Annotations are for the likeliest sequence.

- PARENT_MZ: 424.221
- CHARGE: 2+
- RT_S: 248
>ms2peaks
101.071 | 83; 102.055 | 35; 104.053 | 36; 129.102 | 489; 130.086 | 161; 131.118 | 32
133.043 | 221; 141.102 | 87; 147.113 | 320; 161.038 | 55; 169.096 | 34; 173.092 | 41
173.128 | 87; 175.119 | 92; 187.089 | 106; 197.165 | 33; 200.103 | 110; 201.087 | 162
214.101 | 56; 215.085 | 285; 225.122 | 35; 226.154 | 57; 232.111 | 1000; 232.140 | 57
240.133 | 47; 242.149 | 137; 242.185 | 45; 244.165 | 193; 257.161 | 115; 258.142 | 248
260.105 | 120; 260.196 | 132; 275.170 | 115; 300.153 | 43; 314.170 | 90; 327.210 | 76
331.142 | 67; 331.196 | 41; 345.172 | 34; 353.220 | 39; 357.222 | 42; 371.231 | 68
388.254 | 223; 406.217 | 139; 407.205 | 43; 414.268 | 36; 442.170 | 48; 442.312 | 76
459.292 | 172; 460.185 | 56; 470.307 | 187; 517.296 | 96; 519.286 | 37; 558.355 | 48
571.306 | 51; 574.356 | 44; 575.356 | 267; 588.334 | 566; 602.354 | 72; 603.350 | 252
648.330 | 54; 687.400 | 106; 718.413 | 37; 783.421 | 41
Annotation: a2 (232.111); y5 (588.334); y1-H2O (129.102); y1 (147.113); y2-NH3 (258.142); y3 (388.254); a1 (133.043); int. AE (201.087); y1-NH3 (130.086); int. LQ (242.149); b2 (260.105); y2-H2O (257.161); y2 (275.170); y6 (687.400); y4 (517.296); int. AEL (314.170); immonium Q (101.071); y3-NH3 (371.231); b3 (331.142); b4 (460.185); y5-NH3 (571.306); b4-H2O (442.170); int. VAE (300.153); int. AE-CO (173.092); immonium E (102.055)
Leading candidate: C[+57.0215]VAELQK
Assignment confidence: 50%
Other candidates: C[+57.0215]VAEIQK, probability 50%
The I/L forms fit the peaks equally well.

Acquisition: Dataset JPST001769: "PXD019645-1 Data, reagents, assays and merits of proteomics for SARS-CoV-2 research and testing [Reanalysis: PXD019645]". Proteolytic enzyme: trypsin. Tandem mass spectra were obtained on Orbitrap Fusion Lumos.